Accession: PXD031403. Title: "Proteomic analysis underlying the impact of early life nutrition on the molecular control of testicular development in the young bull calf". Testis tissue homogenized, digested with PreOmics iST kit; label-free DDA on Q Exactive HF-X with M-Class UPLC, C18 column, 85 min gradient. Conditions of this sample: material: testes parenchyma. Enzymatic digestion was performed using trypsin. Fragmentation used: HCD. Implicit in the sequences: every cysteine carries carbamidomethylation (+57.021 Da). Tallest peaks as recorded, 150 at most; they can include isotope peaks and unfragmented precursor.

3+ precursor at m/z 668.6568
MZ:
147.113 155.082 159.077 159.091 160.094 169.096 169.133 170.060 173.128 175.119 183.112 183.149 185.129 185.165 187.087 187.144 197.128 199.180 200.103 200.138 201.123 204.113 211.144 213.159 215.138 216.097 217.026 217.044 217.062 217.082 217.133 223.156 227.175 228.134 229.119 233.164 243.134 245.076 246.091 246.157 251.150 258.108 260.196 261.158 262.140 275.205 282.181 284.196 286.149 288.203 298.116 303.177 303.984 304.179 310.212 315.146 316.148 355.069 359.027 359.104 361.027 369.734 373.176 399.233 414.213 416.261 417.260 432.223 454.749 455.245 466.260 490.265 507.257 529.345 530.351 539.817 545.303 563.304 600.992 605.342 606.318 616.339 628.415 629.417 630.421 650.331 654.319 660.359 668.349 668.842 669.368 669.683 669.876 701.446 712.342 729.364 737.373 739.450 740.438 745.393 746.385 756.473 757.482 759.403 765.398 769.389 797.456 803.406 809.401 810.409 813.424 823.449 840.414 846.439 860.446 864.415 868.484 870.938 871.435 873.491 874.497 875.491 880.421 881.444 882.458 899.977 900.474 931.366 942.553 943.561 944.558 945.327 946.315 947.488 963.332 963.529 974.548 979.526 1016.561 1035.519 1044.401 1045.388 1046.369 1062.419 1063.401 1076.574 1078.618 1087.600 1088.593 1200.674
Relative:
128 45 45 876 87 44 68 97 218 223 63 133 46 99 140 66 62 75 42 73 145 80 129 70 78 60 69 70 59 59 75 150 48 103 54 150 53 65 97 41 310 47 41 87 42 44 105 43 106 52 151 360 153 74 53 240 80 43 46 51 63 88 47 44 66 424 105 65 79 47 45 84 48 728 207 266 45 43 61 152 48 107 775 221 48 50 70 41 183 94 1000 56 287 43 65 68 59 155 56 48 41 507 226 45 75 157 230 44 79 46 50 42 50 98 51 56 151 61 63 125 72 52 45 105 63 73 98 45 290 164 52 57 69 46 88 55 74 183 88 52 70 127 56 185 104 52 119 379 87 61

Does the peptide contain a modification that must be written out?
None.

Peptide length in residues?
Peptide length = 17 residues.

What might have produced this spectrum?
- MNSQEEDEVWQVIIGAR (99%)

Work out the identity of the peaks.
ion	m/z
imm. W	159.091
imm. W isotope	160.094
y1	175.119
b2	246.091
y2	246.157
internal-IIG	284.196
y3-NH3	286.149
y3	303.177
y3 isotope	304.179
y4-NH3	399.233
internal-VWQ	414.213
y4	416.261
y5	529.345
y5 isotope	530.351
y6	628.415
y6 isotope	629.417
y6 2nd isotope	630.421
y7-NH3	739.450
y7	756.473
y7 isotope	757.482
y15-H2O++	870.938
y15-H2O++ isotope	871.435
y8	942.553
y8 isotope	943.561
y8 2nd isotope	944.558
b8-H2O	945.327
b8-NH3	946.315
b8	963.332
b9-H2O	1044.401

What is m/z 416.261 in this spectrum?
For m/z 416.261, the assignment is y4: the last 4 residues (IGAR), charge 1+.

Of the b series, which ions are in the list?
b2 and b8.

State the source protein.
Diablo IAP-binding mitochondrial protein (DIABLO, A0AAA9T9X9), residues 170 to 186.

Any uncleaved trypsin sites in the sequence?
There are none.